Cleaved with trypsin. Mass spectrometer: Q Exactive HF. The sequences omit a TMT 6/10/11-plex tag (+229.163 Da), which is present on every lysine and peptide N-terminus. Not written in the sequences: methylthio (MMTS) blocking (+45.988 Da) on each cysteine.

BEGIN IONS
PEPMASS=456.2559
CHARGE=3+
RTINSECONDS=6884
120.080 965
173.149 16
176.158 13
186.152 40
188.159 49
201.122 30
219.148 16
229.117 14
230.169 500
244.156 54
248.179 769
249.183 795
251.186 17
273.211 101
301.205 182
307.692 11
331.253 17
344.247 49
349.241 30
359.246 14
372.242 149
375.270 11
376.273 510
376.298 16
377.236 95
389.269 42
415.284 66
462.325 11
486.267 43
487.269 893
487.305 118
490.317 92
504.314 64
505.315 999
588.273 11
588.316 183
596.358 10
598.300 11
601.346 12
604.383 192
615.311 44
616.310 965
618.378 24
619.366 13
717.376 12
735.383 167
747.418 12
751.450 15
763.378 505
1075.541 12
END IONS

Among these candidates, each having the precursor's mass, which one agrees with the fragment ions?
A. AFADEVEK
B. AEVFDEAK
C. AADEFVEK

AADEFVEK (C). For the b and y ions, the match counts are 5 for A, 2 for B and 9 for C.

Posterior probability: 99%
What each peak is:
y2 505.32
imm(F) 120.08
b4 616.31
b3 487.27
y1 376.27
b5 763.38
intact tag 230.17
y3 604.38
a4 588.32
b1 301.21
a5 735.38
b2 372.24
y2-18 487.31
a1 273.21
y2-18^2 244.16
a2 344.25
internal-VE-28 201.12
y4 751.45
y1-17 359.25
internal-VE 229.12
b4-18 598.30